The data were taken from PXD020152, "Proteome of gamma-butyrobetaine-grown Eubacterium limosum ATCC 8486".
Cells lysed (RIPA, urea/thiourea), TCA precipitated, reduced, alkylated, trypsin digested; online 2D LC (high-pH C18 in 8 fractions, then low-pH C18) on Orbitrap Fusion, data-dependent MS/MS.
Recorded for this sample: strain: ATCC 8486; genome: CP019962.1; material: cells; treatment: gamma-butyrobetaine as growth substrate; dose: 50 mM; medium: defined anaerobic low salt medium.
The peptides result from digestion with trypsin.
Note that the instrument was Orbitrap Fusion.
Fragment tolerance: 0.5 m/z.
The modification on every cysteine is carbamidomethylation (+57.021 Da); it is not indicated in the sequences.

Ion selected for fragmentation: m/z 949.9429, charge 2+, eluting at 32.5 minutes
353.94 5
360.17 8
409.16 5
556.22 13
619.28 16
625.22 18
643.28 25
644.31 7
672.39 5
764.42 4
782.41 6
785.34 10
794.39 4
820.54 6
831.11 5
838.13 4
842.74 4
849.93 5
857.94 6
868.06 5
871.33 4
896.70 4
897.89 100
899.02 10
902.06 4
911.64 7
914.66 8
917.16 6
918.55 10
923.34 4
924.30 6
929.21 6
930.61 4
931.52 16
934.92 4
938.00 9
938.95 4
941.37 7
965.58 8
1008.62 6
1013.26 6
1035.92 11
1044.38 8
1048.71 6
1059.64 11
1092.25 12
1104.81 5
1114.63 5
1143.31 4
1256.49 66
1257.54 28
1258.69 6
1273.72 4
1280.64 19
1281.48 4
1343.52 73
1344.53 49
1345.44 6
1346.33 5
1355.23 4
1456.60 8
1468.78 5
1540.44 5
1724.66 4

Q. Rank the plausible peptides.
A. AEELLSPDDFYSTANAR (confidence 0.99)

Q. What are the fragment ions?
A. y3 at 360.17; y6 at 619.28; y7 at 782.41; y9 at 1044.38; y11 at 1256.49; y12 at 1343.52; y12++ at 672.39; y13 at 1456.60; y14++ at 785.34; y15++ at 849.93; b5 at 556.22; b6 at 643.28; b11 at 1280.64; b16 at 1724.66; b6-H2O at 625.22; b6 13C at 644.31; y11 13C at 1257.54; b11 13C at 1281.48; y12 13C at 1344.53

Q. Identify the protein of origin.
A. Replicative DNA helicase (B2M23_03050, A0AAC9QRT5), residues 31 to 47; number of other genes with the same peptide: 2.